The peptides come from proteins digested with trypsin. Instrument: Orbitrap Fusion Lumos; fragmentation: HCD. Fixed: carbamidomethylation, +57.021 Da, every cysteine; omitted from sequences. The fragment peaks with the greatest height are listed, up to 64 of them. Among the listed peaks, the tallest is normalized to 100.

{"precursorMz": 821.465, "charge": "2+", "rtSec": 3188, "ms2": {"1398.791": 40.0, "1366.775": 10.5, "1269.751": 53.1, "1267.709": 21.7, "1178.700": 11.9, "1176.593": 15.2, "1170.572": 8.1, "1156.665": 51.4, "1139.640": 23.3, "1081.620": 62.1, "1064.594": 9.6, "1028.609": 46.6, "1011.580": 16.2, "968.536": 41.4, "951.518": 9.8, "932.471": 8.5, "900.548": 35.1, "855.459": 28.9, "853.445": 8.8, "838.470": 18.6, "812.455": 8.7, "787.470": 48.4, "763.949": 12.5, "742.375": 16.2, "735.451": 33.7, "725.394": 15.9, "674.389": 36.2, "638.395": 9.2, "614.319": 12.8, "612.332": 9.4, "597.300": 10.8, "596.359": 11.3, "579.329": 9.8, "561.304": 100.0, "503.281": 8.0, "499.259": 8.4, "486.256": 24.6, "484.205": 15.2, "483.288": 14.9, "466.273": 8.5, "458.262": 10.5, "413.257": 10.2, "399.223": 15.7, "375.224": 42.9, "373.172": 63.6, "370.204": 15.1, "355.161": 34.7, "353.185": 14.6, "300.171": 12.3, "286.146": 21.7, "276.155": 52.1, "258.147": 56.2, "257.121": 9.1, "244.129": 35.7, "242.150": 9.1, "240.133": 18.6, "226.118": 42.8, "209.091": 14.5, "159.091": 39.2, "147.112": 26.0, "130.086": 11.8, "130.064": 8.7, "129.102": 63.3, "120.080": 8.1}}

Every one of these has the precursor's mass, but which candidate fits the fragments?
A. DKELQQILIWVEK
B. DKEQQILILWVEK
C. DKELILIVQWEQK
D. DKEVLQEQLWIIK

DKELQQILIWVEK, listed as A. Per candidate, the matched b and y ions number 22 for A, 18 for B, 9 for C and 6 for D.

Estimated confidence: confident, 99%
Fragment ions:
129.102 y1-H2O+
130.086 y1-NH3+
147.112 y1+
159.091 imm(W)
226.118 b2-H2O+
242.150 int. LQ
244.129 b2+
258.147 y2-H2O+
276.155 y2+
300.171 int. IW
355.161 b3-H2O+
373.172 b3+
375.224 y3+
413.257 int. LIW
458.262 a4+
483.288 int. LQQI
486.256 b4+
561.304 y4+
597.300 b5-NH3+
614.319 b5+
674.389 y5+
742.375 b6+
763.949 y12++
787.470 y6+
812.455 precursor-H2O++
855.459 b7+
900.548 y7+
951.518 b8-NH3+
968.536 b8+
1011.580 y8-NH3+
1028.609 y8+
1064.594 b9-NH3+
1081.620 b9+
1139.640 y9-NH3+
1156.665 y9+
1267.709 b10+
1269.751 y10+
1366.775 b11+
1398.791 y11+
Likely interfering peptide: DTDIAVHTFLGIPFAKPPVGPLR [z=3] - y6+ 638.395, y7+ 735.451, b11+ 1170.572, y11+ 1178.700